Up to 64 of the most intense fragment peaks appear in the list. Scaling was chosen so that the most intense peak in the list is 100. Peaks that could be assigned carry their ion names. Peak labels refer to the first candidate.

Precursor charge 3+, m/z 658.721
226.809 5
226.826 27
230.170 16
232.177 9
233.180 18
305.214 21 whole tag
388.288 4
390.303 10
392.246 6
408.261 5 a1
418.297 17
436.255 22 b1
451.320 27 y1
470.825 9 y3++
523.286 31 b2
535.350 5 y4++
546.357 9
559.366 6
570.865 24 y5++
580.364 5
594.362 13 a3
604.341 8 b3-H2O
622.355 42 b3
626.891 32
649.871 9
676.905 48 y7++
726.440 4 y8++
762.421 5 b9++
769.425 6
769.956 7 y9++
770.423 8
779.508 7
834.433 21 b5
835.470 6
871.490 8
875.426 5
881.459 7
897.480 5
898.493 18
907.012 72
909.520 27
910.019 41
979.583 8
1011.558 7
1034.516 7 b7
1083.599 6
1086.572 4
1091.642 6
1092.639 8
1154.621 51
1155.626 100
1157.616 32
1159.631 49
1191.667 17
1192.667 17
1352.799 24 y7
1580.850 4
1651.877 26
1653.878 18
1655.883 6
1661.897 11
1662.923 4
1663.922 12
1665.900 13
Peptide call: (tmtpro)-MSVPDAEGK(tmtpro)K(tmtpro), near certain, 99%
Mods: a TMTpro tag on the N-terminus, a TMTpro tag on K9 and a TMTpro tag on K10
Theoretical neutral mass: 1973.1437 Da
Intensity explained: 29%
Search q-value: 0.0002
Species: Bdellovibrio bacteriovorus
Order not shown by the fragments: P4-D5, G8-K9

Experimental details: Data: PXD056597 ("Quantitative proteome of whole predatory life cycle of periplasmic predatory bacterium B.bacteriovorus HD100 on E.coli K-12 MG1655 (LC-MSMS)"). Sample species: Bdellovibrio bacteriovorus HD100. The proteins had been digested by trypsin. The experiment used Orbitrap Fusion Lumos as its mass spectrometer.